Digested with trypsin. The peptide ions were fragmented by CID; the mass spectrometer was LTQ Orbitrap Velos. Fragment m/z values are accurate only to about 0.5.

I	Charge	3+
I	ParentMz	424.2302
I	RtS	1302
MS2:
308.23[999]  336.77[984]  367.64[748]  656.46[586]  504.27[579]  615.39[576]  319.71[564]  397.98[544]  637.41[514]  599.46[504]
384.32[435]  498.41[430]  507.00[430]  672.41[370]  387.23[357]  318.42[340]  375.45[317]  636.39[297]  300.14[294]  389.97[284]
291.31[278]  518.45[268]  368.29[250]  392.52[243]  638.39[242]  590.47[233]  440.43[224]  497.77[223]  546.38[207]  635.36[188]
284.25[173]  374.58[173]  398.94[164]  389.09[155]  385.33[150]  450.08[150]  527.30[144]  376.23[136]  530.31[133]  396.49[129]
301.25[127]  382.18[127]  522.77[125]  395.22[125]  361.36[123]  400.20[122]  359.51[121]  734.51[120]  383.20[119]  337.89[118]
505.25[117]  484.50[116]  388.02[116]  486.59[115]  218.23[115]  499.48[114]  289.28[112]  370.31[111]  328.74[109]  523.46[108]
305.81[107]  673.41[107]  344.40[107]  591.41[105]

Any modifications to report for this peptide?
No, there is none to report.

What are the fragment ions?
218.23 is y2; 308.23 is y6^2; 328.74 is b6^2; 336.77 is y7^2; 368.29 is b3-NH3 or b7-H2O^2; 387.23 is y8^2; 498.41 is b4; 499.48 is b4 isotope; 518.45 is y5 or b10-H2O^2; 527.30 is b10^2; 599.46 is b5; 615.39 is y6; 656.46 is b6; 672.41 is y7; 673.41 is y7 isotope

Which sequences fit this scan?
RVEITGPANDAK - very likely, 95%

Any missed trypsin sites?
The peptide has 1, after R1.

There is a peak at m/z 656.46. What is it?
The peak at m/z 656.46 is the ion b6, which here means the first 6 residues (RVEITG), charge 1+.

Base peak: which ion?
The peak at m/z 308.23 is y6^2: the last 6 residues (PANDAK), charge 2+.